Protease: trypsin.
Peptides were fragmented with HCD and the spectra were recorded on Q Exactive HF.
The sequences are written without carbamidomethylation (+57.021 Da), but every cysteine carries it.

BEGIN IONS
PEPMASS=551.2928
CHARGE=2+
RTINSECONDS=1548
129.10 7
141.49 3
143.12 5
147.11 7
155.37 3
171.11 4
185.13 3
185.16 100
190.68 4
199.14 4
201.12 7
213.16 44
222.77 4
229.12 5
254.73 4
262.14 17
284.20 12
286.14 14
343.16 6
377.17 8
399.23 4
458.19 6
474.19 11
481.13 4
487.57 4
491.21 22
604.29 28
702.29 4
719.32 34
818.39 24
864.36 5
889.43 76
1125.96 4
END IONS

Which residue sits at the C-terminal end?
It is lysine (K).

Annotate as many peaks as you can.
147.11 y1, 262.14 y2, 377.17 y3, 491.21 y4, 604.29 y5, 719.32 y6, 818.39 y7, 889.43 y8, 213.16 b2, 284.20 b3, 129.10 y1-H2O, 474.19 y4-NH3, 702.29 y6-NH3, 185.16 a2, 143.12 int(AV-CO), 171.11 int(AV), 185.13 int(IA), 201.12 int(DI-CO), 229.12 int(DI), 286.14 int(AVD), 343.16 int(DIN), 399.23 int(IAVD), 458.19 int(DIND)

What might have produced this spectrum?
VIAVDINDDK - confident